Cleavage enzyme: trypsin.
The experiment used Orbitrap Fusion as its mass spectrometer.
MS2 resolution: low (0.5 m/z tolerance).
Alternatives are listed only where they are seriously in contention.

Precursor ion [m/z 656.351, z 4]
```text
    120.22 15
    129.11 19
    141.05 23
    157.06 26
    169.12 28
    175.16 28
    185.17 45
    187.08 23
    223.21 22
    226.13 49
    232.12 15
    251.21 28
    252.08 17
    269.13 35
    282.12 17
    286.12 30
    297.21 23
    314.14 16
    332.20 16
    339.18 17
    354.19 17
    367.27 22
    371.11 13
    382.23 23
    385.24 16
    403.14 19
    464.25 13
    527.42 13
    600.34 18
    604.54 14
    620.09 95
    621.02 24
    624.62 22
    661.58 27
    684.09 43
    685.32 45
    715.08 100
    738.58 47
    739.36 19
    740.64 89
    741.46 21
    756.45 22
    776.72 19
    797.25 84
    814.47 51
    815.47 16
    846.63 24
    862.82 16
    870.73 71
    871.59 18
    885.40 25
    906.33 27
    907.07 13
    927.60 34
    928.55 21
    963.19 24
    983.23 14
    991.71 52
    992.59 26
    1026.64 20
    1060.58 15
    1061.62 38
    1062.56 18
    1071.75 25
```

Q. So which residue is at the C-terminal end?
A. It is arginine (R).

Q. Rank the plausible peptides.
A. AGPALAC[+57.0215]GNAFILKPSERDPSVPVR - almost certain, 99%

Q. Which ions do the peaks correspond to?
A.
m/z 120.22: imm(F)
m/z 129.11: b(2)
m/z 157.06: y(1)-18
m/z 175.16: y(1)
m/z 226.13: b(3)
m/z 297.21: b(4)
m/z 354.19: y(3)-17
m/z 371.11: y(3)
m/z 385.24: y(7)(2+)
m/z 604.54: y(16)(3+)
m/z 620.09: b(13)-18(2+) or y(11)(2+)
m/z 661.58: y(18)(3+)
m/z 684.09: y(12)(2+)
m/z 715.08: y(19)(3+)
m/z 738.58: y(20)(3+)
m/z 740.64: y(13)(2+)
m/z 797.25: y(14)(2+)
m/z 870.73: y(15)(2+)
m/z 906.33: y(16)(2+)
m/z 927.60: b(18)(2+)
m/z 963.19: y(17)(2+)
m/z 991.71: y(18)(2+)
m/z 1071.75: y(19)(2+)

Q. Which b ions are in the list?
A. b2, b3, b4 and b18.

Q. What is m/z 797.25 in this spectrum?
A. m/z 797.25 = y(14)(2+); the last 14 residues (ILKPSERDPSVPVR), charge 2+.

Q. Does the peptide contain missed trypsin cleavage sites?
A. It contains 1, located after R18.